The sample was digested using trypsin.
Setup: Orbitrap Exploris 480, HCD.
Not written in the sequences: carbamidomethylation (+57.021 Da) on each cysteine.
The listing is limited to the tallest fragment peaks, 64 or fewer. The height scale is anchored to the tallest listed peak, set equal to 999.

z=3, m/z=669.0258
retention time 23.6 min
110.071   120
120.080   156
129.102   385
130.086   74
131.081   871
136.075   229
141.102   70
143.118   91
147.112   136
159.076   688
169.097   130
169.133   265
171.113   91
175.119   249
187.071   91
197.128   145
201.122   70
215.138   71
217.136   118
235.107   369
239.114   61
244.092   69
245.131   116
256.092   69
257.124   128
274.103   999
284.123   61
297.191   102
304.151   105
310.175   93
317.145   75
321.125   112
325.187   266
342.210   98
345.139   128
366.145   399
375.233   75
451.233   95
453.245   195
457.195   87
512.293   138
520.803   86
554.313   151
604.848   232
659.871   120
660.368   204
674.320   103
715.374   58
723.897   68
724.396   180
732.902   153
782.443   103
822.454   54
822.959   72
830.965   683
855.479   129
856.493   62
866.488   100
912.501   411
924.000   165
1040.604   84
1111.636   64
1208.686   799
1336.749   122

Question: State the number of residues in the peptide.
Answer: Number of residues: 19.

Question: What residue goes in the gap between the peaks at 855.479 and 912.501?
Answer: The difference is 57.022, which corresponds to glycine (G), residue mass 57.021.

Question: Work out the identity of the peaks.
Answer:
175.119 y1 +R
375.233 y3 +SL
512.293 y4 +H
855.479 y7 +PFV
912.501 y8 +G
1040.604 y9 +K
520.803 y9^2+
1111.636 y10 +A
1208.686 y11 +P
604.848 y11^2+
1336.749 y12 +Q
732.902 y13^2+ +Q
782.443 y14^2+ +V
830.965 y15^2+ +P
866.488 y16^2+ +A
924.000 y17^2+ +D
159.076 b2 +SA
274.103 b3 +D
345.139 b4 +A
659.871 y12-H2O^2+
660.368 y12-NH3^2+
723.897 y13-H2O^2+
724.396 y13-NH3^2+
822.454 y15-NH3^2+
256.092 b3-H2O
131.081 a2
317.145 a4
141.102 int. AP-CO
169.097 int. AP
169.133 int. PV-CO
187.071 int. AD
197.128 int. PV
201.122 int. SL
257.124 int. QQ
284.123 int. DAP
297.191 int. PAK
325.187 int. PVQ
453.245 int. PVQQ
110.071 H immonium
120.080 F immonium
822.959 y15-NH3^2+ M+1

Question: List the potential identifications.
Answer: SADAPVQQPAKGPFVHSLR
How sure: 0.99
Alternatives: n/a

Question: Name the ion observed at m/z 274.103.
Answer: The peak at m/z 274.103 is assigned to b3, which represents the first 3 residues (SAD), charge 1+.

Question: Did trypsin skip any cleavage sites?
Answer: 1, C-terminal to K11.

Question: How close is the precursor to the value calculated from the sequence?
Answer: Since the calculated m/z is 669.0253, the error works out to +0.7 ppm.

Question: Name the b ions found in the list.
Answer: b2, b3 and b4.